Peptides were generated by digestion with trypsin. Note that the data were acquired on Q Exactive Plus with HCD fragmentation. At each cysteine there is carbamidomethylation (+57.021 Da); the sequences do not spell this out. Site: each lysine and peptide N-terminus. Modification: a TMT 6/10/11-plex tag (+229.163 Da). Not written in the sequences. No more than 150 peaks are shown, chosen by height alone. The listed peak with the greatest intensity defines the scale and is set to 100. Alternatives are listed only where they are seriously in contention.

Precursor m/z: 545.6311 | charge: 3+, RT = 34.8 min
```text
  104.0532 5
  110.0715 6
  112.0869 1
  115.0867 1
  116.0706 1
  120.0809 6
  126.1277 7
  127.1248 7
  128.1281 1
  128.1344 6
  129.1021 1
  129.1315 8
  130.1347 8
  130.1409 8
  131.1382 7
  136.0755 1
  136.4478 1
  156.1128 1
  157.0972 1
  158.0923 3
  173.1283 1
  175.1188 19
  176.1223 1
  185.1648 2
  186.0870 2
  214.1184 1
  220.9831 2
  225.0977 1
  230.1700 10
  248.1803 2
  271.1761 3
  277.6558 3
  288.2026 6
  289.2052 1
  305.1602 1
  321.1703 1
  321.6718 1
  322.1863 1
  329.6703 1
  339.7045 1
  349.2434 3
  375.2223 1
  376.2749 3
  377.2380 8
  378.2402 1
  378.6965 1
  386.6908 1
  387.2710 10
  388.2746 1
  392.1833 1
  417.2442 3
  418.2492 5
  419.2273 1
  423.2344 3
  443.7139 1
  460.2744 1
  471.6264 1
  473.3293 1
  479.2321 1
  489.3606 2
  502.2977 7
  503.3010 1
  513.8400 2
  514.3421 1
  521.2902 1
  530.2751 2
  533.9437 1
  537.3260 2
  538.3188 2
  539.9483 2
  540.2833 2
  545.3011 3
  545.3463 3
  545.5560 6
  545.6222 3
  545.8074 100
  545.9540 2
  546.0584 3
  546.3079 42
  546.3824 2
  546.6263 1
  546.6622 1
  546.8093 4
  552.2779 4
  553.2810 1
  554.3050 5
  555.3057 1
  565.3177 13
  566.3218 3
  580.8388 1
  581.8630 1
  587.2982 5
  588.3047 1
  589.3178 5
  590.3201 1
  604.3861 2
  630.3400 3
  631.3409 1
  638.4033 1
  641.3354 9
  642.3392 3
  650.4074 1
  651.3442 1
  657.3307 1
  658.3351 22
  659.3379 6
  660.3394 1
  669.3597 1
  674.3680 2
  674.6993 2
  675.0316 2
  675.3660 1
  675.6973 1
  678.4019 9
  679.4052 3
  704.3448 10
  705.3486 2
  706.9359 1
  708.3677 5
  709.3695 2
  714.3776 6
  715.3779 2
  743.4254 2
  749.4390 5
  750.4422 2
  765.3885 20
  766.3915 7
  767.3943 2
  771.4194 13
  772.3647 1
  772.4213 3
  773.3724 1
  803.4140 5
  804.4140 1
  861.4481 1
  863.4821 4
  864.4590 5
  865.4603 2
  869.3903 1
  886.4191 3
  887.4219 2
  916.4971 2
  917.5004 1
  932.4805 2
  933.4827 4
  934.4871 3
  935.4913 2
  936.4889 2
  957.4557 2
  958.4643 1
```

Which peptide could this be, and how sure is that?
* NADGALVGGVETFR	firm, 99%

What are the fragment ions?
y1 175.1188
y2 322.1863
y3 423.2344
y4 552.2779
y5 651.3442
y6 708.3677
y7 765.3885
y8 864.4590
b3 530.2751
b4 587.2982
b5 658.3351
b6 771.4194
y1-NH3 158.0923
y2-NH3 305.1602
a5 630.3400
a6 743.4254
precursor-NH3³⁺ 539.9483
int. VGG 214.1184
immonium R-NH3 112.0869
immonium F 120.0809
whole tag 230.1700
tag reporter 126.1277
tag reporter 127.1248
tag reporter 128.1281
tag reporter 128.1344
tag reporter 129.1315
tag reporter 130.1347
tag reporter 130.1409
tag reporter 131.1382
y1 isotope 176.1223
precursor-NH3³⁺ isotope 540.2833
y4 isotope 553.2810
b4 isotope 588.3047
a5 isotope 631.3409
b5 isotope 659.3379
b5 2nd isotope 660.3394
y6 isotope 709.3695
y7 isotope 766.3915
y7 2nd isotope 767.3943
b6 isotope 772.4213
y8 isotope 865.4603